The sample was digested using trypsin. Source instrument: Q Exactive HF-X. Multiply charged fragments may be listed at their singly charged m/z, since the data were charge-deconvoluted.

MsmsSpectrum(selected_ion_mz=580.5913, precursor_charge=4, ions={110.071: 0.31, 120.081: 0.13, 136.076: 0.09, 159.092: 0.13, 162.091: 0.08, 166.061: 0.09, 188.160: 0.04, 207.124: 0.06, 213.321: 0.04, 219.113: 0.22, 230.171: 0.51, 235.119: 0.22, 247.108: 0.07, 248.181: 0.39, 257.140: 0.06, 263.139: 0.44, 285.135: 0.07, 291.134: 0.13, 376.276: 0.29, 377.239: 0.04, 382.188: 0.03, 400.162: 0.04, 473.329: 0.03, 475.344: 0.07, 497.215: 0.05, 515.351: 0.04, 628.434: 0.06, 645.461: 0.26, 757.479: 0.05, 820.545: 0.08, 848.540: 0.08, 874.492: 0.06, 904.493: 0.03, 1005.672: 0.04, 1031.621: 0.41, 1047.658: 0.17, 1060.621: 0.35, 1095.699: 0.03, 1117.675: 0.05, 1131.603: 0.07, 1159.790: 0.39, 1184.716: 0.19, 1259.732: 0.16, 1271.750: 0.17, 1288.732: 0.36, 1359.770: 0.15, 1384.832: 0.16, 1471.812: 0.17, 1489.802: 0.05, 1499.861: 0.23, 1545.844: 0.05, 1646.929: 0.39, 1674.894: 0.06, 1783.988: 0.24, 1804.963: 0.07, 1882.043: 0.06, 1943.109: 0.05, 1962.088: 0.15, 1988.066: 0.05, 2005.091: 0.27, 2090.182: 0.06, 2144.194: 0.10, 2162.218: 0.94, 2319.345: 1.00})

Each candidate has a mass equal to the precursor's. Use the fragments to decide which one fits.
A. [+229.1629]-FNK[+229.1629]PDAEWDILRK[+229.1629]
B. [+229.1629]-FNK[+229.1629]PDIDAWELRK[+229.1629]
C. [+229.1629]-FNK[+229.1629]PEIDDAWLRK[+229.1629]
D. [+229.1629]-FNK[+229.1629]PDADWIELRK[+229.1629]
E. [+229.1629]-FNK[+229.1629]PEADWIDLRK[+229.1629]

Final answer: B, [+229.1629]-FNK[+229.1629]PDIDAWELRK[+229.1629].

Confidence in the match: almost certain
Peak annotations: y1 = 376.276, y3 = 645.461, y6 = 1031.621, y8 = 1259.732, y10 = 1471.812, y12 = 1943.109, b1 = 377.239, b3 = 848.540, b5 = 1060.621, b7 = 1288.732, b8 = 1359.770, b9 = 1545.844, b10 = 1674.894, y2-17 = 515.351, y3-17 = 628.434, y4-17 = 757.479, a3 = 820.545, prec = 2319.345, imm F = 120.081, imm W = 159.092, cleaved tag = 230.171